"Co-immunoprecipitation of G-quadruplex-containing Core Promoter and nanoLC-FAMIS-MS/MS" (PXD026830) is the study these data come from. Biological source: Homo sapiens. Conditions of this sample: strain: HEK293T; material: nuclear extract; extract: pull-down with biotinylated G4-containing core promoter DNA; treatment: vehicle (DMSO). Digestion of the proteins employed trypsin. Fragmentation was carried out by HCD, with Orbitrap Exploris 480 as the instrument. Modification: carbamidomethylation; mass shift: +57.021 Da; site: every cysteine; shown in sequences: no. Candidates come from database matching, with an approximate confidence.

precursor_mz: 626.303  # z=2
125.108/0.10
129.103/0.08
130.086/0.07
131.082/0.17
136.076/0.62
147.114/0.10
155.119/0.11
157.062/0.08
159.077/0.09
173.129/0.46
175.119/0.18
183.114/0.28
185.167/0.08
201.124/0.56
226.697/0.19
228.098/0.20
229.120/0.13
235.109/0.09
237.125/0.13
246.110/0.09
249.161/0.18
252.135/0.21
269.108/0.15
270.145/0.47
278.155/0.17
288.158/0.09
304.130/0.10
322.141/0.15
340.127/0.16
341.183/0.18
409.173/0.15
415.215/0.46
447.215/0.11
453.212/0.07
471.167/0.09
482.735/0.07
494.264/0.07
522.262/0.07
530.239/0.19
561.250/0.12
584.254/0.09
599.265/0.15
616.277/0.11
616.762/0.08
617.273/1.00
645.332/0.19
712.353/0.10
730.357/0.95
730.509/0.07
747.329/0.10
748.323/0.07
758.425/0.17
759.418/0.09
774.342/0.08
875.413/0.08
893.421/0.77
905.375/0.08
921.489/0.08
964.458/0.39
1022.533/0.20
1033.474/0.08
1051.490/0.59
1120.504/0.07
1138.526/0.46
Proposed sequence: LSSAYISDHMK
ID confidence: almost certain
Modifications: none | Calculated monoisotopic mass: 1250.5965 Da | Matched intensity: 79% | Cleavages seen: 10 of 10 | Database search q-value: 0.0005 | From protein: Myc-associated zinc finger protein (MAZ, P56270) | Specificity: one end was not made by the enzyme
Fragment annotation: y1-H2O 129.10, y1-NH3 130.09, internal SA-CO 131.08, imm Y 136.08, y1 147.11, internal SA 159.08, a2 173.13, b2-H2O 183.11, b2 201.12, internal SSA-H2O 228.10, internal AY 235.11, internal SSA 246.11, internal HM 269.11, b3-H2O 270.15, y2 278.16, b3 288.16, internal SAY-H2O 304.13, internal SAY 322.14, internal SDH 340.13, b4-H2O 341.18, internal SSAY 409.17, y3 415.22, y7 2+ 447.22, internal ISDH 453.21, internal SDHM 471.17, y8 2+ 482.74, a5 494.26, b5 522.26, y4 530.24, y10-NH3 2+ 561.25, y5-H2O 599.27, y5 617.27, y6-H2O 712.35, y6 730.36, y7-H2O 875.41, y7 893.42, y8 964.46, y9-H2O 1033.47, y9 1051.49, y10-H2O 1120.50, y10 1138.53